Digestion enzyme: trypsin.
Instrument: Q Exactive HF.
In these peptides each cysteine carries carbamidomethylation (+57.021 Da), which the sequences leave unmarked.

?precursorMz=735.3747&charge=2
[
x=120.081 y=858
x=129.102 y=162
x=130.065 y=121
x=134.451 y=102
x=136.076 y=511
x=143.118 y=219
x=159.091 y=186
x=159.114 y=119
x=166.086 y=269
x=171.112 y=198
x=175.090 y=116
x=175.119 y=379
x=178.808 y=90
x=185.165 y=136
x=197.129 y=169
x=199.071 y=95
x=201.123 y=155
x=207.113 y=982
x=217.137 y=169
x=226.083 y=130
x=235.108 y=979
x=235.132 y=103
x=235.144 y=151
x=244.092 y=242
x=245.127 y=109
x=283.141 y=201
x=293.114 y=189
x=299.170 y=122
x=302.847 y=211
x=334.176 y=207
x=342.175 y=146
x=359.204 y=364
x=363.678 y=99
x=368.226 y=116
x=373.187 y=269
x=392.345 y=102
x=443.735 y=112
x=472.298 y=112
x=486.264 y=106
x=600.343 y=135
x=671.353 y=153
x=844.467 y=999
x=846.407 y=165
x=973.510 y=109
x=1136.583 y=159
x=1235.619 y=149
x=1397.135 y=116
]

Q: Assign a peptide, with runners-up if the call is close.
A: {"SFVYEPFQIPSR": "99%"}

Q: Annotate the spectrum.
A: immonium F at 120.081 | immonium Y at 136.076 | y1 at 175.119 | a2 at 207.113 | b2 at 235.108 | y2-NH3 at 245.127 | int(YE) at 293.114 | b3 at 334.176 | y3-NH3 at 342.175 | y3 at 359.204 | int(PFQ) at 373.187 | y5 at 600.343 | y7 at 844.467 | y8 at 973.510 | y9 at 1136.583

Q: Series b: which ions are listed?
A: b2 and b3.

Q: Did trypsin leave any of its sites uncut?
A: No site was missed.

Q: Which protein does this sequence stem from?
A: Signal peptidase I (lepB, B4F048, Proteus mirabilis), residues 79 to 90.